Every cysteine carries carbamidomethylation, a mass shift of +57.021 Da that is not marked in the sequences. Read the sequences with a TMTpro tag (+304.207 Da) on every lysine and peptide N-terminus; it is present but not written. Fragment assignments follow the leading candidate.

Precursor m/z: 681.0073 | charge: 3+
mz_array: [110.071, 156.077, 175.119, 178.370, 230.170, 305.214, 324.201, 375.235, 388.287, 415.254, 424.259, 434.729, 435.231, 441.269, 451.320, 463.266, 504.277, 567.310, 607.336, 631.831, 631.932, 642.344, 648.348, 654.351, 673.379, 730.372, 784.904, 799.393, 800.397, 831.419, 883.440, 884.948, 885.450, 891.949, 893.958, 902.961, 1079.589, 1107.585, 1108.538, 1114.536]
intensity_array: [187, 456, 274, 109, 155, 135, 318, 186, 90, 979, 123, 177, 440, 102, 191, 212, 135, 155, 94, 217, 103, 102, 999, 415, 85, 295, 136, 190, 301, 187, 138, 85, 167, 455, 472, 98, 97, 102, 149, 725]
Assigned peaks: y1+ +R (175.119), y3+ +SL (375.235), y4+ +E (504.277), y6+ +PE (730.372), y7+ +T (831.419), y10+ +PGE (1114.536), b2++ +WR (324.201), b4-H3PO4++ (415.254), b8-H3PO4++ (607.336), b11-H3PO4++ (784.904), prec-H3PO4+++ (648.348), cleaved tag (305.214)
Ranked matches:
1) WRLS(+79.97)PGETPEESLR (confidence 0.99)
Modifications: phosphorylation on S4
Monoisotopic mass: 2040.0002 Da
Precursor mass error: -0.1 ppm
Bonds covered: 7 of 13
Source protein: Phostensin (Ppp1r18, Q8BQ30)
Location: 191-204
Precursor neutral mass: 2040.000 Da

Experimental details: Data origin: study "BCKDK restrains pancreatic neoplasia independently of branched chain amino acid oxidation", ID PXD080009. Species sampled: Mus musculus. Conditions of this sample: material: pancreas tissue; extract: phosphopeptide enrichment (Fe-NTA). Enzymatic digestion was performed using trypsin. Data were collected with HCD fragmentation on Orbitrap Fusion Lumos.